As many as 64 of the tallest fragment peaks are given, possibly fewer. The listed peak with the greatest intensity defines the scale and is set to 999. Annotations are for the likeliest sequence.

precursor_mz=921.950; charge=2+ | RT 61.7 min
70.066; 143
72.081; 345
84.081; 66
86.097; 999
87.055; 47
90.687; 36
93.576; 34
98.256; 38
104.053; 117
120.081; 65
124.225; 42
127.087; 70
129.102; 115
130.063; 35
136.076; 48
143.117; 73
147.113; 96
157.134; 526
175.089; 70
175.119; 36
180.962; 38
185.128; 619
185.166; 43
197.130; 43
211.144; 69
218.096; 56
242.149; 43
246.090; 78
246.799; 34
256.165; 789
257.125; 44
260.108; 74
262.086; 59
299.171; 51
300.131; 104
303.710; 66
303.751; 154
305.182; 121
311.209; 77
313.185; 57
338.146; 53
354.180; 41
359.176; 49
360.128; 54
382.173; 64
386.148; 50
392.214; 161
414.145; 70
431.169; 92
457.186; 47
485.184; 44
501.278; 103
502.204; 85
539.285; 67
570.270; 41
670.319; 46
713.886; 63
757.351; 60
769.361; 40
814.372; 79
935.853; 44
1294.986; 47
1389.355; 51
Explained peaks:
147.113,y1
305.182,y3
392.214,y4
539.285,y5
670.319,y6
757.351,y7
814.372,y8
185.128,b2
256.165,b3
129.102,y1-H2O
157.134,a2
246.090,int MGG
260.108,int AMG
300.131,int GGNA
72.081,imm(V)
84.081,imm(K-NH3)
86.097,imm(L/I)
87.055,imm(N)
104.053,imm(M)
120.081,imm(F)
Peptide matches:
  AIAMGGNAVMLGSMFSGTK [0.99]
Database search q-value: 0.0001 | Observed mass: 1841.885 Da | Order not shown by the fragments: A1-I2, M4-L11, G17-T18

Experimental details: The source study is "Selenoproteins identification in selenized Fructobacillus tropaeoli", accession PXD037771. The sample under study is from Fructobacillus tropaeoli. Digest: trypsin. The spectra come from Q Exactive HF, and fragmentation was by HCD.